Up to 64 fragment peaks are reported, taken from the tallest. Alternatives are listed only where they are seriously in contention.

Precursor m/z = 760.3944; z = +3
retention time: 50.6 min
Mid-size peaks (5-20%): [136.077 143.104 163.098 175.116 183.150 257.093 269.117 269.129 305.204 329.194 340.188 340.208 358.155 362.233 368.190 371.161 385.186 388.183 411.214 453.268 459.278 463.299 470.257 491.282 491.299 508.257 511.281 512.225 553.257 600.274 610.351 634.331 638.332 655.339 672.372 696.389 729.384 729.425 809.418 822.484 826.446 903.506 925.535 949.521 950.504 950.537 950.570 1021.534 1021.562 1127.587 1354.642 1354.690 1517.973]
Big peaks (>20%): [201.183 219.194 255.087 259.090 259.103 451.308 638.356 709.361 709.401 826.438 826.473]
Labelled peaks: 175.116 = y1 +R; 672.372 = y6; 826.446 = y8 +PG; 925.535 = y9 +V; 1127.587 = y11 +SD; 491.299 = b1 +[iTRAQ8plex]-W; 638.356 = b2 +F; 709.401 = b3 +A; 822.484 = b4 +L; 950.537 = b5 +Q; 1021.562 = b6 +A; 1354.690 = b9 +MSD; 809.418 = y8-NH3; 463.299 = a1
Peptide call: [iTRAQ8plex]-WFALQAMSDVPGNVANVR
P(correct): 0.99
PTMs: an iTRAQ 8-plex tag on the N-terminus; Mass error: -9.7 ppm; Bonds covered: 11 of 17; Precursor neutral mass: 2278.161 Da

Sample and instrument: The sample analysed here came from Arachis hypogaea. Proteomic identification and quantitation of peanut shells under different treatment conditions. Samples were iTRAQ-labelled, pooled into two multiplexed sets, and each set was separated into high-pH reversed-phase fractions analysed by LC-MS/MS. Recorded for this sample: run type: fraction series; material: shell; extract: high-pH reversed-phase peptide fraction; itraq channels: mixed treatment conditions. Protein cleavage by trypsin. Tandem mass spectra were obtained on TripleTOF 5600.